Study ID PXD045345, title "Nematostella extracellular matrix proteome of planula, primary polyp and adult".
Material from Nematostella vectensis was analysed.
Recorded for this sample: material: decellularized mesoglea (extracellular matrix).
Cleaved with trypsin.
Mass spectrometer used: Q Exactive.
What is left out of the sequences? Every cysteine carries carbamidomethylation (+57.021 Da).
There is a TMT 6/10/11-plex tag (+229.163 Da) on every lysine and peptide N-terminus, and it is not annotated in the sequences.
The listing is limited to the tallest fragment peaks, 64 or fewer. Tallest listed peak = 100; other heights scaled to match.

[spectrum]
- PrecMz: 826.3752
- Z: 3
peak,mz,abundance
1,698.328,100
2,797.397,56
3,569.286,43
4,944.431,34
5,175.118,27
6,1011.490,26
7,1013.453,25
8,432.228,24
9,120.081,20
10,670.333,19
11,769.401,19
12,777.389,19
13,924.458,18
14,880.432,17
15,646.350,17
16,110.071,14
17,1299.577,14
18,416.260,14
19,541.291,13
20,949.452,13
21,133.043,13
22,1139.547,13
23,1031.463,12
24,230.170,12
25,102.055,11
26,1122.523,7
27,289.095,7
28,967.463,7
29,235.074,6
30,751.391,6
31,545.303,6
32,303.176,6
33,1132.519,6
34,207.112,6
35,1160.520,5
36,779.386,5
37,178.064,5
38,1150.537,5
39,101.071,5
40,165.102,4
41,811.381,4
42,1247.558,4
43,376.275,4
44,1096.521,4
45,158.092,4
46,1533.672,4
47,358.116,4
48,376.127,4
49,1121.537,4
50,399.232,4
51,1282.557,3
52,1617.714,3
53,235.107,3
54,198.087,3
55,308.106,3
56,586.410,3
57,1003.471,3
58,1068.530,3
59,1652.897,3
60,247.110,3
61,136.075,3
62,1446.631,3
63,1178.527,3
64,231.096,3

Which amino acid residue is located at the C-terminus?
Residue: arginine (R).

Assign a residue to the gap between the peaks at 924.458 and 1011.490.
Taking the difference yields 87.032, in agreement with serine (S), residue mass 87.032.

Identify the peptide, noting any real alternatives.
* SDHEVM[Oxidation]SFCQSFMTELQR | 0.99

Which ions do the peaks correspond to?
- 101.071: Q immonium
- 102.055: E immonium
- 110.071: H immonium
- 120.081: F immonium
- 133.043: C(cam) immonium
- 158.092: y1-NH3
- 175.118: y1
- 207.112: int SF-CO
- 230.170: intact tag
- 231.096: int TE
- 235.074: int M[Oxidation]S
- 235.107: int SF
- 247.110: int VM[Oxidation]
- 289.095: int CQ
- 303.176: y2
- 308.106: int FC
- 358.116: int CQS-H2O
- 376.127: int CQS
- 399.232: y3-NH3
- 416.260: y3
- 432.228: b2
- 541.291: a3
- 545.303: y4
- 569.286: b3
- 646.350: y5
- 670.333: a4
- 698.328: b4
- 769.401: a5
- 777.389: y6
- 779.386: b5-H2O
- 797.397: b5
- 880.432: b6-CH4SO
- 924.458: y7
- 944.431: b6
- 967.463: b7-CH4SO
- 1003.471: a7
- 1011.490: y8
- 1013.453: b7-H2O
- 1031.463: b7
- 1121.537: y9-H2O
- 1122.523: y9-NH3
- 1139.547: y9
- 1150.537: a8
- 1160.520: b8-H2O
- 1178.527: b8
- 1282.557: y10-NH3
- 1299.577: y10
- 1533.672: y12

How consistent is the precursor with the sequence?
Theoretical m/z = 826.3747, thus error = +0.6 ppm.